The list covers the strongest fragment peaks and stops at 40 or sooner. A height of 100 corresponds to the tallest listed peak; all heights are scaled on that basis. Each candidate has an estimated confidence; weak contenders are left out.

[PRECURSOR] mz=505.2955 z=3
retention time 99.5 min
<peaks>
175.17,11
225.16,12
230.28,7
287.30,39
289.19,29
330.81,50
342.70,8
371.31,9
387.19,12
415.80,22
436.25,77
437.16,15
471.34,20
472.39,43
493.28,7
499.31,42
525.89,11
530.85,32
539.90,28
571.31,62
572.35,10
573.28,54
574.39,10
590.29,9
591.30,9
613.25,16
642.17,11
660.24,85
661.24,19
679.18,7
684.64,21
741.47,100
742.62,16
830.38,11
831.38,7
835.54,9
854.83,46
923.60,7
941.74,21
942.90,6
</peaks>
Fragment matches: y1 +R = 175.17, y3 +GG = 289.19, y4 +F = 436.25, y5 +H = 573.28, y5^2+ = 287.30, y6 +S = 660.24, y6^2+ = 330.81, y7^2+ +I = 387.19, y8 +G = 830.38, y8^2+ = 415.80, y9^2+ +L = 472.39, b3 +[TMT6plex]-IVE = 571.31, b4 +L = 684.64, b5 +G = 741.47, b5^2+ = 371.31, b7 +IS = 941.74, b7^2+ = 471.34, b8^2+ +H = 539.90, b9^2+ +F = 613.25, b10^2+ +G = 642.17, b7-H2O = 923.60, b8-H2O^2+ = 530.85, p-H2O^3+ = 499.31, y4 isotope = 437.16, b3 isotope = 572.35, y5 isotope = 574.39, y6 isotope = 661.24, b5 isotope = 742.62, y8 isotope = 831.38, b7 isotope = 942.90
ID: [TMT6plex]-IVELGISHFGGR [99%]
Formula: C66[13C]4H113N18[15N]O18; Precursor error: +2.1 ppm; Bonds covered: 9 of 11; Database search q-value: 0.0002; Species: Paratrimastix pyriformis; Order not fixed by the main ion series: I1-E3

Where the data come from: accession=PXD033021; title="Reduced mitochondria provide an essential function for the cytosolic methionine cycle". Sample from Paratrimastix pyriformis. Recorded for this sample: material: cells; tmt channels: differential centrifugation subcellular fractions (LOPIT). Digestion enzyme: trypsin. Recorded with CID fragmentation (instrument: Orbitrap Fusion). Fragment m/z values are accurate only to about 0.5.